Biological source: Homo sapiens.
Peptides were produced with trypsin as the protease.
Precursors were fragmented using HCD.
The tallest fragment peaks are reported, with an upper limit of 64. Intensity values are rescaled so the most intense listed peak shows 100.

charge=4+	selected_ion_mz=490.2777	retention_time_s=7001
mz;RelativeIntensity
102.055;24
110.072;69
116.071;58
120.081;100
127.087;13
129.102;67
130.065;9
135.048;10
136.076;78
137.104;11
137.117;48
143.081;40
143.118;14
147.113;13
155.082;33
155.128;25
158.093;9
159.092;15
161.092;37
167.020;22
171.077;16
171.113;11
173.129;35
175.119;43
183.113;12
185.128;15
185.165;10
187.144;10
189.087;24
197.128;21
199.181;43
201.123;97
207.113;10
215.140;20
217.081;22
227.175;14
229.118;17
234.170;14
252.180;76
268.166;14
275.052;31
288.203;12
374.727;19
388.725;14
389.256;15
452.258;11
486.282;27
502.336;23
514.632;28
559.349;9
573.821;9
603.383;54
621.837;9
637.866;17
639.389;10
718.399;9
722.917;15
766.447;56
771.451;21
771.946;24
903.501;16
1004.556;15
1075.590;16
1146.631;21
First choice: STDLPGLKAATHYTITIR
Conf.: 99%
Next best: n/a
Mods: none
Formula: C87H144N24O27
Monoisotopic mass: 1957.0633 Da
Mass error: +9.4 ppm
Intensity explained: 39%
Bonds covered: 14 of 17
Protein's organism: Homo sapiens
Stretches of unproven order: S1-T2, D3-L4, G6-L7
Peak identities:
ion	m/z
y1 +R	175.119
y2 +I	288.203
y3 +T	389.256
y4 +I	502.336
y5 +T	603.383
y6 +Y	766.447
y7 +H	903.501
y7(2+)	452.258
y8 +T	1004.556
y9 +A	1075.590
y10 +A	1146.631
y10(2+)	573.821
y11(2+) +K	637.866
y13(2+) +GL	722.917
y14(2+) +P	771.451
y14(3+)	514.632
b2 +ST	189.087
y1-17	158.093
y6-18(2+)	374.727
b2-18	171.077
a2	161.092
internal-LPG	268.166
imm(H)	110.072
imm(Y)	136.076
y14(2+) iso1	771.946